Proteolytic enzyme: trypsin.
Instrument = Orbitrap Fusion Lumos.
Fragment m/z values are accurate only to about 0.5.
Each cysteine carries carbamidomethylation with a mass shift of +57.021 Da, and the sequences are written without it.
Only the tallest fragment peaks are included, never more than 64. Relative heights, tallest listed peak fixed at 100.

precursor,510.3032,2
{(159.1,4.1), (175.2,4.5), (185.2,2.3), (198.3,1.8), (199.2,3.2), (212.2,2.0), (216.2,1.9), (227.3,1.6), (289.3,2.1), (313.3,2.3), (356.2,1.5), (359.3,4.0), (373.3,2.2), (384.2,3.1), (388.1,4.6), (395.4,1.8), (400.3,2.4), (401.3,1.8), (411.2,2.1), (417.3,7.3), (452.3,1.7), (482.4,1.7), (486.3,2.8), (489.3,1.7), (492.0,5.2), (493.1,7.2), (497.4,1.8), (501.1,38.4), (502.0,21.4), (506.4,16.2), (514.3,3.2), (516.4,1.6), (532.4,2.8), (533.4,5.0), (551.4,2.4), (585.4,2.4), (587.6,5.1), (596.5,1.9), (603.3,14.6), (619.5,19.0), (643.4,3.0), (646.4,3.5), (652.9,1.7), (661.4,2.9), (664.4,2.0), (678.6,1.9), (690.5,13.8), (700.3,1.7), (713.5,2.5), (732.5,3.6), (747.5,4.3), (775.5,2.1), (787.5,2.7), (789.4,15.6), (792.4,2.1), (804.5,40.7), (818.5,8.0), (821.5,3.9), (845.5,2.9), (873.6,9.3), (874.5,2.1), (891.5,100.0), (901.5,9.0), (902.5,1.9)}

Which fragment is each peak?
175.2 [y1+], 199.2 [b2-NH3+], 313.3 [b3-NH3+], 359.3 [y3+], 373.3 [a4+], 384.2 [b4-NH3+], 486.3 [a5+], 501.1 [precursor-H2O++], 506.4 [y4+], 514.3 [b5+], 619.5 [y5+], 643.4 [b6-H2O+], 661.4 [b6+], 690.5 [y6+], 732.5 [b7+], 787.5 [y7-NH3+], 804.5 [y7+], 845.5 [b8+], 873.6 [y8-H2O+], 891.5 [y8+]

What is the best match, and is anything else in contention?
KSNALFALR, probability 0.99